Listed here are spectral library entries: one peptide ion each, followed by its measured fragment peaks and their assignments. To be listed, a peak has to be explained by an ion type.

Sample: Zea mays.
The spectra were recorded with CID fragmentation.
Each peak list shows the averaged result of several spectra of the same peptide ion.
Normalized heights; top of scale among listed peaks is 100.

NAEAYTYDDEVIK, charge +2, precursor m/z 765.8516
	315.125 = 53% <b(3)>
	369.135 = 20% <b(4)-NH3>
	386.162 = 51% <b(4)>
	549.220 = 26% <b(5)>
	650.273 = 22% <b(6)>
	673.301 = 11% <y(11) 2+>
	718.354 = 39% <y(6)>
	756.834 = 25% <precursor-H2O 2+>
	881.415 = 77% <y(7)>
	982.461 = 100% <y(8)>
	1145.526 = 81% <y(9)>
	1216.558 = 65% <y(10)>
	1345.597 = 18% <y(11)>
Probability: 0.99